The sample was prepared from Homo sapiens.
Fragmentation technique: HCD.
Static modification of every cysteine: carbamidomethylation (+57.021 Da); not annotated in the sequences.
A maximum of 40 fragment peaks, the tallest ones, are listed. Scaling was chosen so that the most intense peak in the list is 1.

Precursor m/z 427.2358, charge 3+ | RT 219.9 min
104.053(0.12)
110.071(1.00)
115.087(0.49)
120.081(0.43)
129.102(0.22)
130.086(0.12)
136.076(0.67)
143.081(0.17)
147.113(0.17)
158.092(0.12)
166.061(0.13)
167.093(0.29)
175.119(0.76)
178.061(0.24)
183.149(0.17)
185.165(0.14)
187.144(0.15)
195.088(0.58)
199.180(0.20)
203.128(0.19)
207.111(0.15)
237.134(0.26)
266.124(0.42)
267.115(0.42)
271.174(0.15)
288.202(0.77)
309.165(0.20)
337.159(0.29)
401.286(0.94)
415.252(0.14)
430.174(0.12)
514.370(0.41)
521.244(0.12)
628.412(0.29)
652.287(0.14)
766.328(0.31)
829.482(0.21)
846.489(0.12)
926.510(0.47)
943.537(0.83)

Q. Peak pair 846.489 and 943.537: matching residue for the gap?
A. Gap of 97.048 observed, consistent with residue mass 97.053 for proline (P).

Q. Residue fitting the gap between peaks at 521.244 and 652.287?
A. Gap: 131.043 | Match: methionine (M) | Residue mass: 131.040

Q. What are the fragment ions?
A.
104.053,imm M
110.071,imm H
115.087,a2
143.081,b2
158.092,y1-NH3
167.093,internal GH-CO
175.119,y1
195.088,internal GH
266.124,internal AGH
271.174,y2-NH3
288.202,y2
309.165,a4
337.159,b4
401.286,y3
430.174,internal PSMN
514.370,y4
521.244,b6
628.412,y5
652.287,b7
766.328,b8
846.489,y7
926.510,y8-NH3
943.537,y8

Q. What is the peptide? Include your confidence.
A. AAGHPSMNLLLR
Confidence in the match: secure
Alternative assignments: none close

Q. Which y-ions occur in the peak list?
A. y1, y2, y3, y4, y5, y7 and y8.

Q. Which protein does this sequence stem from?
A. Isocitrate dehydrogenase [NAD] subunit alpha, mitochondrial (IDH3A, P50213), residues 104 to 115.

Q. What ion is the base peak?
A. The ion at m/z 110.071 is imm H, corresponding to the immonium ion of histidine.